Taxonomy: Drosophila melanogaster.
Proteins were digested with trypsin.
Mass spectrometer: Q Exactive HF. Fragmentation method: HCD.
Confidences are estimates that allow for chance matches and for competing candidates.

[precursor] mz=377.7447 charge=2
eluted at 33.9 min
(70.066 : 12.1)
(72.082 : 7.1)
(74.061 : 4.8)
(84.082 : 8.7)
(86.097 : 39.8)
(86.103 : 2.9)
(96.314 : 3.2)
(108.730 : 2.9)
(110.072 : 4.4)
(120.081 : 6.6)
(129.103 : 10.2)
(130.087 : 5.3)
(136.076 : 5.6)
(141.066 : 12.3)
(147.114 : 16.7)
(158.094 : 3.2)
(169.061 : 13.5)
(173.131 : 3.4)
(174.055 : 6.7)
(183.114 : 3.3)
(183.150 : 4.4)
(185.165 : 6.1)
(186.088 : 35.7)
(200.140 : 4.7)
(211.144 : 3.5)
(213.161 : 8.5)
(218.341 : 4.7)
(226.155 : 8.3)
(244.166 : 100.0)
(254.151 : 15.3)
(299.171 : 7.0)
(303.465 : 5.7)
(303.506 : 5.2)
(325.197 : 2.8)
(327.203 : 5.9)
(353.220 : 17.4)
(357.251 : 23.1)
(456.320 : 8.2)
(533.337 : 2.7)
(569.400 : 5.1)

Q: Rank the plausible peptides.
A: ANIVIPK
Estimated confidence: 99%
Also possible: none in contention

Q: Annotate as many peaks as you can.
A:
147.114: y1+
244.166: y2+
357.251: y3+
456.320: y4+
569.400: y5+
186.088: b2+
299.171: b3+
129.103: y1-H2O+
130.087: y1-NH3+
226.155: y2-H2O+
169.061: b2-NH3+
158.094: a2+
183.150: internal IP-CO
185.165: internal IV-CO
211.144: internal IP
213.161: internal IV
327.203: internal NIV
70.066: immonium P
72.082: immonium V
84.082: immonium K-NH3
86.097: immonium L/I

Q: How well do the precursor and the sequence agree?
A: The calculated m/z comes out at 377.7447, for an error of 0.0 ppm.

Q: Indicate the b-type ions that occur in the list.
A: b2 and b3.

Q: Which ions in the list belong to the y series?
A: y1, y2, y3, y4 and y5.

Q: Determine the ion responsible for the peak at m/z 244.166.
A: m/z 244.166, ion y2+, the last 2 residues (PK), charge 1+.